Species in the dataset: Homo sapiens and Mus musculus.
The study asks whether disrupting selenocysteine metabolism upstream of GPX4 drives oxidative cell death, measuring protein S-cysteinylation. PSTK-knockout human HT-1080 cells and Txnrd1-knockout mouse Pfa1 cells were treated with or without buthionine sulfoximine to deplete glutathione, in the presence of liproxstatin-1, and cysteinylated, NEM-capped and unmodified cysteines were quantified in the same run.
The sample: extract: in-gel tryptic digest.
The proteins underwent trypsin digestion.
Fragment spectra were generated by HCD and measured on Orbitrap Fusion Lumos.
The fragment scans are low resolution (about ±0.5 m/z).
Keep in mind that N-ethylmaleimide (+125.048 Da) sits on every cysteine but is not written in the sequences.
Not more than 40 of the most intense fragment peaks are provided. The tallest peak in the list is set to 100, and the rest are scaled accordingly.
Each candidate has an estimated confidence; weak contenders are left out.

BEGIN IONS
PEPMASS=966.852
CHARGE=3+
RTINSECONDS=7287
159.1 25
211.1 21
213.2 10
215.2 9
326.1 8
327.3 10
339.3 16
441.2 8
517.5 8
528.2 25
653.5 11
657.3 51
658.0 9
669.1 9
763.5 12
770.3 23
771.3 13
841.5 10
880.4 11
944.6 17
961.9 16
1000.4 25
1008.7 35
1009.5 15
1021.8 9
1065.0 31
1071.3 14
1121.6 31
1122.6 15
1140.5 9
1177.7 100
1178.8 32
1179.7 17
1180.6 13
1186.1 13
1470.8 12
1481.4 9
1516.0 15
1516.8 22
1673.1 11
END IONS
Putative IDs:
1) [Acetyl]-IGEWELIQESGVPLKPLFGPGYTGIR, 40%
Matched peaks: 159.1 = imm. W; 213.2 = b2; 327.3 = y3-H2O; 528.2 = b4; 653.5 = y12²⁺; 657.3 = b5; 763.5 = y7; 770.3 = b6; 771.3 = b6 iso1; 880.4 = y17²⁺; 944.6 = y18²⁺; 1008.7 = y19²⁺; 1065.0 = y20²⁺; 1121.6 = y21²⁺; 1140.5 = b9; 1177.7 = y11; 1178.8 = y11 iso1; 1186.1 = y22²⁺; 1516.0 = y14